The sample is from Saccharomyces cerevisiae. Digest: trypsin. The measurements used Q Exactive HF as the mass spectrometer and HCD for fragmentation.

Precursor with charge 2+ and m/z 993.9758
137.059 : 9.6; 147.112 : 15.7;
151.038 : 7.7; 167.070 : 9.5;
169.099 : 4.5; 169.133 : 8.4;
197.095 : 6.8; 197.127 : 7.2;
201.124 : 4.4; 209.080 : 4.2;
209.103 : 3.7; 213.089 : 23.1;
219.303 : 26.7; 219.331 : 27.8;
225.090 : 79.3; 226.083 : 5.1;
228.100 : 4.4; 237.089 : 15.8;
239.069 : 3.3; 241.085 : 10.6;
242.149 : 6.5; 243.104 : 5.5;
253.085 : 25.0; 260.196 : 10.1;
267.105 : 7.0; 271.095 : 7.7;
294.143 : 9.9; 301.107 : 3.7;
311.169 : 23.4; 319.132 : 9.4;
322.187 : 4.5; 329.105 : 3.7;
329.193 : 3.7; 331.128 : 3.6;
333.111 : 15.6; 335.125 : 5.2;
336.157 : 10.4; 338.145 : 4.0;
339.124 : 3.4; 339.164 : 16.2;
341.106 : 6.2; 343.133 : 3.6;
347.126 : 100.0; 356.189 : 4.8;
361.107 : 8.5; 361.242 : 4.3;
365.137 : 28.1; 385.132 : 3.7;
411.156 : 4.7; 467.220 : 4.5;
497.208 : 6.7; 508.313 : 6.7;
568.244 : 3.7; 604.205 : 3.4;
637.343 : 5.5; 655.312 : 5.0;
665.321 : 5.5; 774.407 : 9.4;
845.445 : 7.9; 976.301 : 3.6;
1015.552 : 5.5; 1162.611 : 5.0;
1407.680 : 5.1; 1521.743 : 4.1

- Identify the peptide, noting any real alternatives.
  - [Gln->pyro-Glu]-QNIQNDEFGLAHEFTIK (99%)

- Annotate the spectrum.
  311.169  a3
339.164  b3
147.112  y1
260.196  y2
774.407  y6
845.445  y7
508.313  y4
1015.552  y9
637.343  y5
226.083  b2
1162.611  y10
467.220  b4
361.242  y3

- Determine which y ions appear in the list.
  y1, y2, y3, y4, y5, y6, y7, y9 and y10.